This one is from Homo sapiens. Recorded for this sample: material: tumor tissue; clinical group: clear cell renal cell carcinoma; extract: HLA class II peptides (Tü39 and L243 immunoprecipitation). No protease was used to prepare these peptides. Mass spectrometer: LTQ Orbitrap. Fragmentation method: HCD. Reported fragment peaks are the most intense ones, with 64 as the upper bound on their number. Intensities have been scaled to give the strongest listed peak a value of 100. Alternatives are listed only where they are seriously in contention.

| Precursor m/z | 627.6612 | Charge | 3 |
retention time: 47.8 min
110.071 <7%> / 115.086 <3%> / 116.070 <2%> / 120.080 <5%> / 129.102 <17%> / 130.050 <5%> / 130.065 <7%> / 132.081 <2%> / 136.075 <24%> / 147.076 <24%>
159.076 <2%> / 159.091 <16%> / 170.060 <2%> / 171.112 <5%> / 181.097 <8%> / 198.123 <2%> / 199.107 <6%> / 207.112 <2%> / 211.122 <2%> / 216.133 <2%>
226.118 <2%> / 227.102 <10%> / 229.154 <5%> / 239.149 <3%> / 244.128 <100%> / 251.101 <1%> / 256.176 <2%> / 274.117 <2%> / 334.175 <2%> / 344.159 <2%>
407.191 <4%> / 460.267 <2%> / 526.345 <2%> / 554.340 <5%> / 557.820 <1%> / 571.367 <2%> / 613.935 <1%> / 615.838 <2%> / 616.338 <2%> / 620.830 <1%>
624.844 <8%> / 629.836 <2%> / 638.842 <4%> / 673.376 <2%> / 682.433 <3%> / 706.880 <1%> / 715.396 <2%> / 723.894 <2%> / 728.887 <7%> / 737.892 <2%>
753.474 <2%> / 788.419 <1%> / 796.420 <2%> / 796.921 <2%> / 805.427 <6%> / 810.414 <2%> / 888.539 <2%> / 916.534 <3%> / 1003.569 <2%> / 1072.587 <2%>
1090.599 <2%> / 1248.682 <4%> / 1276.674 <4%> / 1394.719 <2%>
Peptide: VRQGLKAYSSWPTYPQ (confidence 99%)
Elemental formula: C87H129N23O24 | Calculated monoisotopic mass: 1879.9581 Da | Matched intensity: 73% | From protein: Glutaredoxin-3 (GLRX3, O76003) | Protein's organism: Homo sapiens
Annotation: 120.08 -> b2-NH3 2+ | 130.05 -> y1-NH3 | 136.08 -> immonium Y | 147.08 -> y1 | 159.09 -> immonium W | 171.11 -> int. GL | 181.10 -> int. PT-H2O | 199.11 -> int. PT | 226.12 -> y2-H2O | 227.10 -> y2-NH3 | 239.15 -> b2-NH3 | 244.13 -> y2 | 251.10 -> int. YS | 256.18 -> b2 | 274.12 -> int. SW | 407.19 -> y3 | 526.35 -> a5 | 554.34 -> b5 | 629.84 -> b11-H2O 2+ | 638.84 -> b11 2+ | 682.43 -> b6 | 728.89 -> b13-H2O 2+ | 737.89 -> b13 2+ | 753.47 -> b7 | 810.41 -> b14-H2O 2+ | 888.54 -> a8 | 916.53 -> b8 | 1003.57 -> b9 | 1072.59 -> b10-H2O | 1090.60 -> b10 | 1248.68 -> a11 | 1276.67 -> b11